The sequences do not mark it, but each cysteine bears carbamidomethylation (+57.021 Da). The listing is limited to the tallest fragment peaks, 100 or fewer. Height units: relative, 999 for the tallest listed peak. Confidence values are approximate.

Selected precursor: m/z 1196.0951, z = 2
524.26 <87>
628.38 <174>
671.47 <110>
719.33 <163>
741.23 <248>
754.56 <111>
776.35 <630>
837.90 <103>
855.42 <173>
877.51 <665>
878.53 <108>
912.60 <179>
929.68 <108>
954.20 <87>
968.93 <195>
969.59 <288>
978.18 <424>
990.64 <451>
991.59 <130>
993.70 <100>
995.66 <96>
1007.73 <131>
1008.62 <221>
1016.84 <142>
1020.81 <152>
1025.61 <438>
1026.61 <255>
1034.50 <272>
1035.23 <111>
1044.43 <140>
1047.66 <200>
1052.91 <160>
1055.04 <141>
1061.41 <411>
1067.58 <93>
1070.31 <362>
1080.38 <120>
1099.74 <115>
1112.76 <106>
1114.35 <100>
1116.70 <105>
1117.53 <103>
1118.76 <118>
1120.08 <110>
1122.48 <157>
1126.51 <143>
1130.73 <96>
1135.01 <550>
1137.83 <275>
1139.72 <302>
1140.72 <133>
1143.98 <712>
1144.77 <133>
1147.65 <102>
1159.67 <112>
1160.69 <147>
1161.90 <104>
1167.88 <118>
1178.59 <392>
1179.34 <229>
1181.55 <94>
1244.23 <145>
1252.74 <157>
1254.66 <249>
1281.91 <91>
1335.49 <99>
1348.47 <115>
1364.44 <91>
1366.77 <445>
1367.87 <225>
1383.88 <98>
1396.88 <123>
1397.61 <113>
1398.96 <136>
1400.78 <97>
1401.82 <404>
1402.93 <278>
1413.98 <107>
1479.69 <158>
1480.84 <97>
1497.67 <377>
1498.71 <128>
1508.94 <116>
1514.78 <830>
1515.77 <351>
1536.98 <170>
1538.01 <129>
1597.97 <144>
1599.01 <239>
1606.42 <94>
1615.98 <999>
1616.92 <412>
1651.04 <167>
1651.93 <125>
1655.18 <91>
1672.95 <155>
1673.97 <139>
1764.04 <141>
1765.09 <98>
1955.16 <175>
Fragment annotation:
y7 719.33
y8 776.35
y9 877.51
y10 990.64
y11 1137.83
y12 1252.74
y13 1366.77
y14 1479.69
y15 1536.98
y16 1651.04
y17 1764.04
b6 628.38
b8 855.42
b9 912.60
b10 1025.61
b11 1139.72
b12 1254.66
b13 1401.82
b14 1514.78
b15 1615.98
b16 1672.95
b19 1955.16
b10-H2O 1007.73
b10-NH3 1008.62
b15-H2O 1597.97
y9 13C 878.53
y10 13C 991.59
b10 13C 1026.61
b11 13C 1140.72
y13 13C 1367.87
b13 13C 1402.93
y14 13C 1480.84
b14 13C 1515.77
y15 13C 1538.01
b15 13C 1616.92
y16 13C 1651.93
b16 13C 1673.97
y17 13C 1765.09
Potential peptides:
- AVEQAELNGLNDFLTGPNAIAFS	almost certain, 99%
Molecular formula: C106H163N27O36 | Calculated mass: 2390.1754 Da | Explained intensity: 50% | Cleavages seen: 12 of 22 | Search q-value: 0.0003 | Source protein: Large ribosomal subunit protein uL10 (rplJ, P42923) | Taxon: Bacillus subtilis | Termini: one end was not made by the enzyme | Order not fixed by the main ion series: A1-E6, P17-A19, I20-S23

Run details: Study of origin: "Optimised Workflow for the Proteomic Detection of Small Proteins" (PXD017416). The biological material was derived from Bacillus subtilis subsp. subtilis str. 168. Experimental condition: strain: 168 trp+; material: cells (intracellular proteins); extract: Arg-C digest; method: LTQ Orbitrap Elite, CID. The fragmentation method was CID. Fragment tolerance: 0.5 m/z.